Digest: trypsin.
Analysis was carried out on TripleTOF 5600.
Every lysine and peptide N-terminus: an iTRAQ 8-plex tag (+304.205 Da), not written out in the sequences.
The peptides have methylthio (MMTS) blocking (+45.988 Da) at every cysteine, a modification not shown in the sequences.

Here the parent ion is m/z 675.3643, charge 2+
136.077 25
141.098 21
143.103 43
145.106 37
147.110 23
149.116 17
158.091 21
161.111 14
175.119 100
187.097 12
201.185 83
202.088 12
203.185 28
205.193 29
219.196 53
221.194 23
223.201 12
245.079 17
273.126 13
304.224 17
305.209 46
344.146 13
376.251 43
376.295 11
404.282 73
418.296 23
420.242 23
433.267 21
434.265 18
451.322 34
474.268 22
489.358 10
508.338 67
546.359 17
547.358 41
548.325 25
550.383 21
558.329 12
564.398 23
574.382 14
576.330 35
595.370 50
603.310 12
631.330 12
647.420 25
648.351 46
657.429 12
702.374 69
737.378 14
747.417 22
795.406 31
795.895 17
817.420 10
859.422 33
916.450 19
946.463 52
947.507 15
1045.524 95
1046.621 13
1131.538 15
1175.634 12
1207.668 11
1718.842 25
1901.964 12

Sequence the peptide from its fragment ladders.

Taking the precursor at m/z 675.3643 with its charge of 2+, we get a neutral mass of 1348.714 Da.

The y-ion series, read from the C-terminus, with a start of 19.018 (water plus a proton):
y1 175.119: +156.101 = R
y ion 474.268: +299.149 = a gap consistent with L/I + W
y ion 603.310: +129.042 = E
y ion 702.374: +99.064 = V
y ion 817.420: +115.046 = D
y ion 946.463: +129.043 = E
From the last y ion to the whole peptide (MH+): 403.26 = V with the terminal +304.21

Series: b; read from: N-terminus; start: a proton (1.007):
b1 404.282: +403.275 = V with the terminal +304.21
b3 648.351: +244.069 = a gap consistent with D + E, or M(+15.99) + P
b4 747.417: +99.066 = V
b6 947.507: +200.090 = a gap consistent with A + E
The whole peptide (MH+ - H2O) lies 384.20 above the last b ion, matching unidentified residues

Joining the ladders at b 947.507 and y 474.268: 71.05 = A
Joining the ladders at b 947.507 and y 175.119: 228.10 = a gap consistent with D + L/I, or E + V, or M + P, or N + N

From these steps alone: VEDVEA{228.10}R.

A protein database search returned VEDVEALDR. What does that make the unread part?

228.10 Da is LD, whose residues add up to 228.111.
Calculated mass 1348.714 Da; observed 1348.714 Da.

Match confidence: 99%
Peaks accounted for: y1-NH3 = 158.091 | y1 = 175.119 | internal-EDV = 344.146 | b1 = 404.282 | y4 = 474.268 | y5 = 603.310 | b3 = 648.351 | y6 = 702.374 | b4 = 747.417 | y7 = 817.420 | y8 = 946.463 | b6 = 947.507